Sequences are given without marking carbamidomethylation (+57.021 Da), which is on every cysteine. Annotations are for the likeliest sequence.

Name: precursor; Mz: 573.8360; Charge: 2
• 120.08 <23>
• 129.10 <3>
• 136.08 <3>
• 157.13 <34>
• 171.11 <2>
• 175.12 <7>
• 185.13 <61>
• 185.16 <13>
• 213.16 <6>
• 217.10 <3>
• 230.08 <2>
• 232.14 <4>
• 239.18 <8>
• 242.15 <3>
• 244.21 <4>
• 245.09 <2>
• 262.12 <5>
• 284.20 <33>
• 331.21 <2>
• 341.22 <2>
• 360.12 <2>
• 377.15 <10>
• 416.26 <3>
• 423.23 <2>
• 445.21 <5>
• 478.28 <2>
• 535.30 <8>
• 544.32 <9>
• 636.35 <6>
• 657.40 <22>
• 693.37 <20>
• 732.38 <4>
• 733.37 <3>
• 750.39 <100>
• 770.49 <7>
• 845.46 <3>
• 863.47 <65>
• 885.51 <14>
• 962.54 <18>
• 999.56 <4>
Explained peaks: immonium F at 120.08, a2 at 157.13, LG internal at 171.11, y1 at 175.12, b2 at 185.13, LV-CO internal at 185.16, LV internal at 213.16, y2 at 232.14, b3 at 284.20, y3 at 331.21, y9-H2O^2 at 423.23, y4 at 478.28, y5 at 535.30, y6 at 636.35, y7 at 693.37, y8-H2O at 732.38, y8 at 750.39, y9-H2O at 845.46, y9 at 863.47, y10 at 962.54
Potential peptides: {"ALVLGGTGFVGR": "99%"}
Modifications: none
Monoisotopic mass: 1145.6557 Da
Mass error: +1.5 ppm
Matched intensity: 78%
Bonds covered: 10 of 11
From protein: NAD-dependent epimerase/dehydratase domain-containing protein (EHI_098800, C4M882)
Residues: 3-14
Taxon: Entamoeba histolytica

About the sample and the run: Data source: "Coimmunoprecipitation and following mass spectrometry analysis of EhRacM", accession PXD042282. Sample species: Entamoeba histolytica HM-1:IMSS. The sample: strain: HM-1:IMSS; material: trophozoites; genotype: HA-EhRacM overexpression; treatment: DSP crosslinking; medium: BIS medium; extract: anti-HA co-immunoprecipitation eluate. Cleavage enzyme: trypsin. Recorded on Orbitrap Fusion Lumos.